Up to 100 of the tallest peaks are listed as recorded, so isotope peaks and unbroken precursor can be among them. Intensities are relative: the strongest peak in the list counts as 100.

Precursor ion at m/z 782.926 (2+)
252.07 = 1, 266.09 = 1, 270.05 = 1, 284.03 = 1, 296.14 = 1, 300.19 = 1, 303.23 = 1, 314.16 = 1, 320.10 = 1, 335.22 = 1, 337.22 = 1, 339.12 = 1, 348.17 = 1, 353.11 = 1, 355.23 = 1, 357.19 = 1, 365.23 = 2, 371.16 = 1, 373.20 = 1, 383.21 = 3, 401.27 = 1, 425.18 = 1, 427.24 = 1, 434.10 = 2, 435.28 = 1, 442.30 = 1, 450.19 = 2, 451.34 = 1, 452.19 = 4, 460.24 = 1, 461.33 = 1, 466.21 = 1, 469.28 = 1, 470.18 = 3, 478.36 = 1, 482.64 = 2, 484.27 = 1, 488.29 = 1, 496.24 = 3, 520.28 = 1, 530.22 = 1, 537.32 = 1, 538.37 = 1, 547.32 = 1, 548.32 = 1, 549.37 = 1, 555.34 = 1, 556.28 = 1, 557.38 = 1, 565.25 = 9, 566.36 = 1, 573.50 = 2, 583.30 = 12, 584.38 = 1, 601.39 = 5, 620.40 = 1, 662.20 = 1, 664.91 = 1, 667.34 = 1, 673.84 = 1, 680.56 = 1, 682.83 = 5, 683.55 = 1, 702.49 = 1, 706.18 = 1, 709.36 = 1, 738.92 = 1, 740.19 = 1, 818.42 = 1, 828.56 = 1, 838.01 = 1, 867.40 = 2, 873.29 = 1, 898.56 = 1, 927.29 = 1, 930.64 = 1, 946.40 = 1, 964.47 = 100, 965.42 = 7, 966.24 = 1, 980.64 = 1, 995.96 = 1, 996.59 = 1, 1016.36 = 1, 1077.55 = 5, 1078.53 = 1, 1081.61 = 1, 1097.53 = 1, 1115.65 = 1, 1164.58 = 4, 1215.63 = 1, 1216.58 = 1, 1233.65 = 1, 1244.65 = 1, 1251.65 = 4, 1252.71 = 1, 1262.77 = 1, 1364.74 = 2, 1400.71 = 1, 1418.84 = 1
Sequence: TVLSSIPSC[Carbamidomethyl]AVFGVK
Confidence: near certain, 99%
Could also be: n/a
Formula: C70H117N17O21S
Calculated mass: 1563.8331 Da
Bonds covered: 6 of 14
Protein match: DNA-directed RNA polymerase subunit alpha (rpoA, Q601I9)
Location: 44-58
Protein's organism: Mesomycoplasma hyopneumoniae
Annotation:
b4-H2O	383.21
y8 2+	434.10
b5-H2O	470.18
b6-H2O	583.30
b6-H2O M+1	584.38
b6	601.39
y13 2+	682.83
y9	964.47
y9 M+1	965.42
y10	1077.55
y10 M+1	1078.53
y11	1164.58
y12	1251.65
y12 M+1	1252.71

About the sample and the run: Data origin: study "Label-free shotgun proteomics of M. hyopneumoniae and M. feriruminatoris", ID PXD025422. The study's record names Mesomycoplasma hyopneumoniae 232 and Mycoplasma feriruminatoris. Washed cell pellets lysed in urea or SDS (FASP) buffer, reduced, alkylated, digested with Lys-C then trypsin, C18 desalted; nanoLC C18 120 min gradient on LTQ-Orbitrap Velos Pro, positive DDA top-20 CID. Sample conditions: strain: 232; material: cells; medium: Hayflick medium without glucose with 0.5% sodium pyruvate; time: 48 h growth. Proteolytic enzyme: trypsin. The mass spectrometer used was LTQ Orbitrap Velos, with CID as the fragmentation method. Fragment masses are of low resolution, good to about 0.5 m/z.